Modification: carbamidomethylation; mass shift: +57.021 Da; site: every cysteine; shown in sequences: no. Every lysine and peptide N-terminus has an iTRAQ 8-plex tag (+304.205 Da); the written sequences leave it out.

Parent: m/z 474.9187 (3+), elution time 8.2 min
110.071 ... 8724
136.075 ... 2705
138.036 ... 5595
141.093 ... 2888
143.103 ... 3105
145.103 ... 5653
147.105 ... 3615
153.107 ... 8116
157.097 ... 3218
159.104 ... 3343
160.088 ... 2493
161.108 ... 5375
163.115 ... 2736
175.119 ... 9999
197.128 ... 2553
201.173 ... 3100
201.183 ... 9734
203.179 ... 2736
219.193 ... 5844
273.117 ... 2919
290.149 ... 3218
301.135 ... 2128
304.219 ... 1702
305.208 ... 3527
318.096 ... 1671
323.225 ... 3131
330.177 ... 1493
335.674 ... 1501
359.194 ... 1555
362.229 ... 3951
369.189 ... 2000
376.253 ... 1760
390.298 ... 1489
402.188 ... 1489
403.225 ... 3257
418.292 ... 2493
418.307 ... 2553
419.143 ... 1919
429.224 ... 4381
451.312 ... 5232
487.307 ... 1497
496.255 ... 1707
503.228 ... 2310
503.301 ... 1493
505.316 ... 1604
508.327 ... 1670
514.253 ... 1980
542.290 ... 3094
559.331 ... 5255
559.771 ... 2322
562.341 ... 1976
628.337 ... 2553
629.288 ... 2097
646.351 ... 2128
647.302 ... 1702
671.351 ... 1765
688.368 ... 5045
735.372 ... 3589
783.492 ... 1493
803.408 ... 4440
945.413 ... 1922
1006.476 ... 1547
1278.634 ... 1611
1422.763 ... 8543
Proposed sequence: ISDDELRDR, very high
Modifications: only the fixed ones
Chemical formula: C51[13C]7H99N18[15N]O22
Calculated mass: 1421.7417 Da
Bond coverage: 7 of 8
Order taken from the database: L6-R7
Matched peaks:
110.071 ... 8724 unknown
136.075 ... 2705 unknown
138.036 ... 5595 unknown
141.093 ... 2888 unknown
143.103 ... 3105 unknown
145.103 ... 5653 unknown
147.105 ... 3615 unknown
153.107 ... 8116 unknown
157.097 ... 3218 unknown
159.104 ... 3343 unknown
160.088 ... 2493 unknown
161.108 ... 5375 unknown
163.115 ... 2736 unknown
175.119 ... 9999 y1
197.128 ... 2553 unknown
201.173 ... 3100 unknown
201.183 ... 9734 unknown
203.179 ... 2736 unknown
219.193 ... 5844 unknown
273.117 ... 2919 y2-NH3
290.149 ... 3218 y2
301.135 ... 2128 unknown
304.219 ... 1702 unknown
305.208 ... 3527 cleaved tag
318.096 ... 1671 unknown
323.225 ... 3131 unknown
330.177 ... 1493 unknown
335.674 ... 1501 y5-H2O^2
359.194 ... 1555 unknown
362.229 ... 3951 unknown
369.189 ... 2000 unknown
376.253 ... 1760 unknown
390.298 ... 1489 a1
402.188 ... 1489 y6^2
403.225 ... 3257 unknown
418.292 ... 2493 b1
418.307 ... 2553 unknown
419.143 ... 1919 unknown
429.224 ... 4381 y3-NH3
451.312 ... 5232 unknown
487.307 ... 1497 b2-H2O
496.255 ... 1707 unknown
503.228 ... 2310 y8^2
503.301 ... 1493 unknown
505.316 ... 1604 b2
508.327 ... 1670 unknown
514.253 ... 1980 internal-DELR
542.290 ... 3094 y4-NH3
559.331 ... 5255 y4
559.771 ... 2322 unknown
562.341 ... 1976 unknown
628.337 ... 2553 unknown
629.288 ... 2097 unknown
646.351 ... 2128 unknown
647.302 ... 1702 unknown
671.351 ... 1765 y5-NH3
688.368 ... 5045 y5
735.372 ... 3589 b4
783.492 ... 1493 unknown
803.408 ... 4440 y6
945.413 ... 1922 unknown
1006.476 ... 1547 unknown
1278.634 ... 1611 unknown
1422.763 ... 8543 unknown

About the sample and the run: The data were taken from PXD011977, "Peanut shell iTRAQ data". The biological source of the sample is Arachis hypogaea. Experimental condition: run type: fraction series; material: shell; extract: high-pH reversed-phase peptide fraction; itraq channels: mixed treatment conditions. Digestion was done with trypsin. The measurements were made on TripleTOF 5600.